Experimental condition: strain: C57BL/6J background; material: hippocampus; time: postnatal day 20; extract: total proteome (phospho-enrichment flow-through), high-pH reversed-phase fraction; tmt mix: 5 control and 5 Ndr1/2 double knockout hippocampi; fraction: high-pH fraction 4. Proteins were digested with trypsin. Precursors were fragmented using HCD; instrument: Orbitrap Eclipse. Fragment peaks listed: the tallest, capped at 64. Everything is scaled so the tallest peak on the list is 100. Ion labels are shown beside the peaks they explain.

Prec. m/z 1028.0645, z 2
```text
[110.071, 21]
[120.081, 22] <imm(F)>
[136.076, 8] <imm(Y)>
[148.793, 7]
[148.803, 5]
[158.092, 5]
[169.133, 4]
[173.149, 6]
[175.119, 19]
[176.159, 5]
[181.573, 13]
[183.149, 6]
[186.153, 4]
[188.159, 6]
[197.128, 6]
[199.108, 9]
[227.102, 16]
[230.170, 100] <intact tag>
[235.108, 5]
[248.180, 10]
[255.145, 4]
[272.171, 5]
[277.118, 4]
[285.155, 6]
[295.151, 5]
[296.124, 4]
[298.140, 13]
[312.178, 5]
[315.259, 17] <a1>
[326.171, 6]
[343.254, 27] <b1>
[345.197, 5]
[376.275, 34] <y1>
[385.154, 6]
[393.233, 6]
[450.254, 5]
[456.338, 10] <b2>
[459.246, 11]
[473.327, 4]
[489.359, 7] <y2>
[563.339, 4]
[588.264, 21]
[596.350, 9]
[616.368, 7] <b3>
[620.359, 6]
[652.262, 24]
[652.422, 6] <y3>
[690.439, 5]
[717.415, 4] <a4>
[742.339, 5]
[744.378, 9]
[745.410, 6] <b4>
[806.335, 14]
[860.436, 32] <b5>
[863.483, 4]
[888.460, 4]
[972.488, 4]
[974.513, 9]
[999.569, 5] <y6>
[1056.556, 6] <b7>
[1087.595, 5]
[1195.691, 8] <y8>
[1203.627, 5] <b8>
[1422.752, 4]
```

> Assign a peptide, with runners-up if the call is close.
(tmt)-LLC(cam)EDPVFAEYIK(tmt)
Chance of being right: 99%